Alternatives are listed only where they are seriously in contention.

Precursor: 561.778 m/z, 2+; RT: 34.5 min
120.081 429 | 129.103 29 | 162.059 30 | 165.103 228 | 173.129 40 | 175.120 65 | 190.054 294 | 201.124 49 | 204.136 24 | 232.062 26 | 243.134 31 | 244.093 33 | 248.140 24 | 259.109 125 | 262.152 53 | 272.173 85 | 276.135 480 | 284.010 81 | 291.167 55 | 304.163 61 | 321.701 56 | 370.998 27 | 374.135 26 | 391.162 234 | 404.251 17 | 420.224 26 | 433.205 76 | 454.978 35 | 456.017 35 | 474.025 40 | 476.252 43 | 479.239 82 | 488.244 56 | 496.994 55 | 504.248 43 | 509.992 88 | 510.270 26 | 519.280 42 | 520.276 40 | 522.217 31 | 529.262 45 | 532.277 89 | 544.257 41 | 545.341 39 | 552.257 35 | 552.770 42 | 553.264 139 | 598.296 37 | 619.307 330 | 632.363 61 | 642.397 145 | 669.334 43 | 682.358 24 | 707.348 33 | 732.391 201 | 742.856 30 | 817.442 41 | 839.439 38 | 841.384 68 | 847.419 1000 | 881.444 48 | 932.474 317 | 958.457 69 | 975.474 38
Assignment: FQDLSVEER, high
Modifications: none
Chemical formula: C48H75N13O18
Calculated monoisotopic mass: 1121.5353 Da
Protein: Rho-related BTB domain-containing protein 3 (RHOBTB3, O94955)
Protein positions: 569-577
Precursor neutral mass: 1121.541 Da
Order taken from the database: none
Peak identities: 175.120 y_1, 304.163 y_2, 433.205 y_3, 532.277 y_4, 619.307 y_5, 732.391 y_6, 847.419 y_7, 975.474 y_8, 488.244 y_8^2+, 276.135 b_2, 391.162 b_3, 504.248 b_4, 958.457 y_8-17, 479.239 y_8-18^2+, 259.109 b_2-17, 374.135 b_3-17, 248.140 a_2, 476.252 a_4, 552.770 precursor-18^2+, 553.264 precursor-17^2+, 173.129 int. LS-28, 201.124 int. LS, 244.093 int. QD, 120.081 imm(F)

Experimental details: The sample originates from Homo sapiens. Method used for fragmentation: HCD.